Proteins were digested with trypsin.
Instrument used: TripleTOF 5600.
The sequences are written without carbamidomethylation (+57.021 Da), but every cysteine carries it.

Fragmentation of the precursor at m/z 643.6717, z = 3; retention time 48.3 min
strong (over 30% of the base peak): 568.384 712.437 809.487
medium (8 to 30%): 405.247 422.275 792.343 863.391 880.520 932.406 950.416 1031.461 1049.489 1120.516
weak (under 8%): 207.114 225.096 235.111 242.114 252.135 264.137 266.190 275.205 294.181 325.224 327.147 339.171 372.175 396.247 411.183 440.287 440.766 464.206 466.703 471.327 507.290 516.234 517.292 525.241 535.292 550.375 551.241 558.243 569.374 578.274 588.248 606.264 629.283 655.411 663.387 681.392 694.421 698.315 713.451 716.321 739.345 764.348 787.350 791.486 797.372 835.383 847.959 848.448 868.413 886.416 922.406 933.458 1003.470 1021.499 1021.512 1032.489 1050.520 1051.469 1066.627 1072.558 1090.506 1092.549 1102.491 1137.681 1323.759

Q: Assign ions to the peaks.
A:
207.114	a2
225.096	internal SH
235.111	b2
242.114	internal PGS
275.205	y2
294.181	internal PPV
325.224	internal PVK
396.247	y8-H2O^2+
405.247	y8^2+
422.275	internal PPVK
440.766	y9^2+
466.703	b8-H2O^2+
471.327	y4
516.234	b9-H2O^2+
525.241	b9^2+
558.243	internal FSHW
568.384	y5
578.274	a5
588.248	b5-H2O
606.264	b5
655.411	y6
694.421	y7-H2O
712.437	y7
764.348	a6
791.486	y8-H2O
792.343	b6
809.487	y8
835.383	a7
847.959	y16^2+
863.391	b7
880.520	y9
932.406	b8-H2O
950.416	b8
1031.461	b9-H2O
1049.489	b9
1066.627	y11
1102.491	b10-H2O
1120.516	b10
1137.681	y12
1323.759	y13

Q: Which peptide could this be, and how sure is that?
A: AYFSHWASVAPGSPPVKK, almost certain

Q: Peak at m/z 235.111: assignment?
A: Peak at m/z 235.111, assigned b2: the first 2 residues (AY), charge 1+.

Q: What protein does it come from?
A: Globin domain-containing protein (A0A8C7UJS8), residues 126 to 143 (shared; other genes: 1).

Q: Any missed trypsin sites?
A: Cleavage was missed after K17, for a total of 1.